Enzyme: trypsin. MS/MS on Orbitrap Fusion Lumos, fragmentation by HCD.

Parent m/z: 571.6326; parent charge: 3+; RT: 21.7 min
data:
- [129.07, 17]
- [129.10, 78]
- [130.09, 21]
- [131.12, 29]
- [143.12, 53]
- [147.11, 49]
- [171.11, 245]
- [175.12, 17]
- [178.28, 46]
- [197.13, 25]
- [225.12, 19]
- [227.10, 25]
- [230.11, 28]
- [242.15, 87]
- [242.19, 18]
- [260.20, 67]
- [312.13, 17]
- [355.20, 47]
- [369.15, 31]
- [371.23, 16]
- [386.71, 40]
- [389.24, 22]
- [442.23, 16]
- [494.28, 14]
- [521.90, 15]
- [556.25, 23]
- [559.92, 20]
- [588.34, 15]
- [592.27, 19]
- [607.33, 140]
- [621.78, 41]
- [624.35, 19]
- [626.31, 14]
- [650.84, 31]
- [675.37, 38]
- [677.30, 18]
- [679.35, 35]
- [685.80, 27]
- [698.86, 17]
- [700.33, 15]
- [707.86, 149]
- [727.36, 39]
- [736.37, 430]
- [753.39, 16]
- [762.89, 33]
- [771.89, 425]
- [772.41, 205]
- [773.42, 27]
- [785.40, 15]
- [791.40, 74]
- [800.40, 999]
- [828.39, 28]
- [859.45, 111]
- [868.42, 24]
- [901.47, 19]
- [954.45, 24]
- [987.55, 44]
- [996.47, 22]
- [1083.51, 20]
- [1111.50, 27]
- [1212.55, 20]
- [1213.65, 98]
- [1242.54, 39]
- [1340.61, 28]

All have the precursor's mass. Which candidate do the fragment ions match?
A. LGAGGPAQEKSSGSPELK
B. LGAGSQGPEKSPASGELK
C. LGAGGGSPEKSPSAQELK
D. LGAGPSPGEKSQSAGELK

LGAGGGSPEKSPSAQELK, option C.

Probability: 99%
Fragment matches:
129.07 → int GA
129.10 → y1-H2O
130.09 → y1-NH3
143.12 → a2
147.11 → y1
171.11 → b2
227.10 → int PE
242.15 → b3
242.19 → y2-H2O
260.20 → y2
355.20 → int PEK
371.23 → y3-H2O
386.71 → y7++
389.24 → y3
442.23 → int SPEK
494.28 → y9++
588.34 → y5
607.33 → y11++
626.31 → int PEKSPS
650.84 → y12++
675.37 → y6
679.35 → y13++
698.86 → y14-H2O++
707.86 → y14++
727.36 → y15-H2O++
736.37 → y15++
762.89 → y16-H2O++
771.89 → y16++
791.40 → y17-H2O++
800.40 → y17++
859.45 → y8
987.55 → y9
1213.65 → y11